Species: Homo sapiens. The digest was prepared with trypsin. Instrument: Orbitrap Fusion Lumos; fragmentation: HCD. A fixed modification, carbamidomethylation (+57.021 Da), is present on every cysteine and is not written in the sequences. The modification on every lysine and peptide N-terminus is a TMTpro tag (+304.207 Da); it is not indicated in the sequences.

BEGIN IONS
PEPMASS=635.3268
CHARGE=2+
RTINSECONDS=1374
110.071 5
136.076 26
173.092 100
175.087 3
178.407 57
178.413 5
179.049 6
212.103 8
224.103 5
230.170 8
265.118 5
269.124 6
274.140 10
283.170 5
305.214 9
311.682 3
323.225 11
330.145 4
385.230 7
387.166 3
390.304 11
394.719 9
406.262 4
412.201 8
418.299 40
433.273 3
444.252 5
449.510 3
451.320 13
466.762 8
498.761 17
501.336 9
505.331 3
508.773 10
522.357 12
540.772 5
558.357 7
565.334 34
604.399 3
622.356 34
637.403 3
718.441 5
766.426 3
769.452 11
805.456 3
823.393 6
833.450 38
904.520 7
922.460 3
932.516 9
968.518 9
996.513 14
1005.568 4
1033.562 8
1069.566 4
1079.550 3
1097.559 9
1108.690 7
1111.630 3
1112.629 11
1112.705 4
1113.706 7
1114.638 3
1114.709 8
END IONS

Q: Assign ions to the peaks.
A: 136.08 Y immonium, 173.09 y2, 212.10 internal PN, 265.12 internal YT, 269.12 internal GPN, 274.14 y3, 305.21 cleaved tag, 390.30 a1, 418.30 b1, 501.34 b2-CH4SO, 558.36 b3-CH4SO, 565.33 b2, 622.36 b3, 769.45 b5-CH4SO, 805.46 a5, 833.45 b5, 932.52 b6-CH4SO, 968.52 a6, 996.51 b6, 1033.56 b7-CH4SO, 1069.57 a7, 1079.55 b7-H2O, 1097.56 b7

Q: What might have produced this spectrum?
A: IM[Oxidation]GPNYTPG
Estimated confidence: secure